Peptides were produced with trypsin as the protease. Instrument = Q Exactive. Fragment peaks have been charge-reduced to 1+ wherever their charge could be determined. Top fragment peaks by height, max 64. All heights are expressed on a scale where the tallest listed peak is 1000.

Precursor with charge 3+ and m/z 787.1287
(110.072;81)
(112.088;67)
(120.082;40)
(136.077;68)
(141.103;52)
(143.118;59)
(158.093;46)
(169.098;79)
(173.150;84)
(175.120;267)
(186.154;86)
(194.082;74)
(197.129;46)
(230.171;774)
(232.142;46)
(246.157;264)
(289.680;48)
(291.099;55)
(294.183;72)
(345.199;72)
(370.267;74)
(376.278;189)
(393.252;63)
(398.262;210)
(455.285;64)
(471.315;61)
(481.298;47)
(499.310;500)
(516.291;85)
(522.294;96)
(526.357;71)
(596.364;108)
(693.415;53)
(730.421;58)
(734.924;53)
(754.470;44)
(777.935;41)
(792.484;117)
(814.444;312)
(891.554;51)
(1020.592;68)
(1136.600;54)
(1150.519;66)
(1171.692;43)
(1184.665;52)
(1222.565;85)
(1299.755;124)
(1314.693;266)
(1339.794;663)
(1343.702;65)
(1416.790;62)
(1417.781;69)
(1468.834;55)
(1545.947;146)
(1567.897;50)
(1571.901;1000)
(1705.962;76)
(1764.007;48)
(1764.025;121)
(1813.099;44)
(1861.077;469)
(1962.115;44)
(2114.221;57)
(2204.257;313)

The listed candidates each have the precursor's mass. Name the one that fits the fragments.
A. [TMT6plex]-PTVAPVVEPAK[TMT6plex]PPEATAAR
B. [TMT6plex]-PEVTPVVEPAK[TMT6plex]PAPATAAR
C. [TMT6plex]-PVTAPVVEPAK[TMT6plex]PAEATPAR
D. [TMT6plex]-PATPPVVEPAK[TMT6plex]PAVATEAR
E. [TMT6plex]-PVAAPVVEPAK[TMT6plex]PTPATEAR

D fits best. A count of matched b and y ions gives 3 for A, 3 for B, 3 for C, 21 for D and 4 for E.

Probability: 99%
Ions assigned: Imm-R-NH3 112.088, int PA-CO 141.103, y(1)-NH3 158.093, int PA 169.098, y(1) 175.120, int PV 197.129, cleaved tag 230.171, y(2) 246.157, int PPV 294.183, a(2) 370.267, int PPVV 393.252, b(2) 398.262, a(3) 471.315, b(3)-H2O 481.298, b(3) 499.310, int PPVVE 522.294, int PAK[TMT6plex] 526.357, b(4) 596.364, b(5) 693.415, y(12)^2+ 734.924, b(6) 792.484, y(8) 814.444, b(7) 891.554, b(8) 1020.592, y(9) 1171.692, y(11) 1339.794, y(12) 1468.834, b(11) 1545.947, y(13) 1567.897, y(15) 1764.025, b(14) 1813.099, y(16) 1861.077, y(17) 1962.115, b(17) 2114.221